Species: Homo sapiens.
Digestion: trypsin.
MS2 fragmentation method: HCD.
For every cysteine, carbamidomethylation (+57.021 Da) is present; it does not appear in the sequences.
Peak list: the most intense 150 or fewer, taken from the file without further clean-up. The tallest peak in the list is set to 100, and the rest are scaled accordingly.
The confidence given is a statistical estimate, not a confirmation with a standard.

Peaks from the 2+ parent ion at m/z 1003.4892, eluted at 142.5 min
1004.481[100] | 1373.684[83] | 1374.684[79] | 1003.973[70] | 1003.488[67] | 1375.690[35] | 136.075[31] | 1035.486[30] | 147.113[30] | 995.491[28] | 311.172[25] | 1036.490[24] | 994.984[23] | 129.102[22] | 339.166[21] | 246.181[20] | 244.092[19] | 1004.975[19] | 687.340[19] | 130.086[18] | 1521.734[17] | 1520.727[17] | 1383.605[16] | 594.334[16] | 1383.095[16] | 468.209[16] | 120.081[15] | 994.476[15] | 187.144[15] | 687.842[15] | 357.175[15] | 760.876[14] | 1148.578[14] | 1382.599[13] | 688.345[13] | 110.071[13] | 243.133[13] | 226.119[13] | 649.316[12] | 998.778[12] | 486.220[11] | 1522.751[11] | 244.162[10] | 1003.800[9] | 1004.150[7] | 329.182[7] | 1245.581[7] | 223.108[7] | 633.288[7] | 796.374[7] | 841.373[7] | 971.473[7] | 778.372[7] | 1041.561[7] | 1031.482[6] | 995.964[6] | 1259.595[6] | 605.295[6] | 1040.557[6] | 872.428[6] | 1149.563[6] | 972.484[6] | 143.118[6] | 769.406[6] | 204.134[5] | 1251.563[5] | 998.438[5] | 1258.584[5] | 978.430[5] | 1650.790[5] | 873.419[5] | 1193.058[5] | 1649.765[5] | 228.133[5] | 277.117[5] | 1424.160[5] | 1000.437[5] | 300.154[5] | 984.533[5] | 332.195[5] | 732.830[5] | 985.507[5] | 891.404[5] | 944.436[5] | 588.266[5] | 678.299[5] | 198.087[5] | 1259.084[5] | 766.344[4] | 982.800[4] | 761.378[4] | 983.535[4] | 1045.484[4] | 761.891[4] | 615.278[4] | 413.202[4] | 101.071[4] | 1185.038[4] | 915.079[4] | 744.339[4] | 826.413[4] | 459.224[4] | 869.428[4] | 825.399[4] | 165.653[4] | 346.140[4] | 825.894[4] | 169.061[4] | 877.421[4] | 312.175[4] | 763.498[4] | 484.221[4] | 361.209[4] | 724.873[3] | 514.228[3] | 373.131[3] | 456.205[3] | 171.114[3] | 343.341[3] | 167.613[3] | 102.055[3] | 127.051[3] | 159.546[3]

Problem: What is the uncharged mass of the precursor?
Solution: It is 2004.964 Da, since (m/z − 1.00728) × 2 gives that value.

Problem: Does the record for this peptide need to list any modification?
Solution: No, nothing to report.

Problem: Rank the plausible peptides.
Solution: EGGIEFPQIYYDRFSGK - 99%

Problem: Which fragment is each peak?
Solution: y1 +K 147.113 | y2 +G 204.134 | y5 +RFS 594.334 | y7 +YD 872.428 | y8 +Y 1035.486 | y9 +I 1148.578 | y11 +PQ 1373.684 | y11^2 687.340 | y12 +F 1520.727 | y12^2 760.876 | y13 +E 1649.765 | y13^2 825.399 | b3 +EGG 244.092 | b4 +I 357.175 | b5 +E 486.220 | b6 +F 633.288 | b9 +PQI 971.473 | y1-H2O 129.102 | y1-NH3 130.086 | y14-NH3^2 873.419 | b2-H2O 169.061 | b4-H2O 339.166 | b5-H2O 468.209 | b6-H2O 615.278 | b8-NH3 841.373 | a1 102.055 | a4 329.182 | a6 605.295 | precursor-H2O^2 994.476 | precursor-NH3^2 994.984 | precursor^2 1003.488 | GI-CO internal 143.118 | GI internal 171.114 | PQ internal 226.119 | GGI internal 228.133 | IE internal 243.133 | EF internal 277.117 | GIE internal 300.154 | immonium Q 101.071 | immonium F 120.081 | immonium Y 136.075 | y11^2 13C 687.842 | y11^2 13C2 688.345 | y12^2 13C 761.378 | y13^2 13C 825.894 | b9 13C 972.484 | precursor-NH3^2 13C 995.491 | y8 13C 1036.490 | y11 13C 1374.684 | y11 13C2 1375.690 | y12 13C 1521.734

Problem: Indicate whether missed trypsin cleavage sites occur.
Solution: Yes: after R13 (1 in all).

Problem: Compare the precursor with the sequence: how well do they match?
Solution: Taking 1003.4863 as the calculated m/z, the error equals +2.8 ppm.

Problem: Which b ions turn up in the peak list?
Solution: b3, b4, b5, b6 and b9.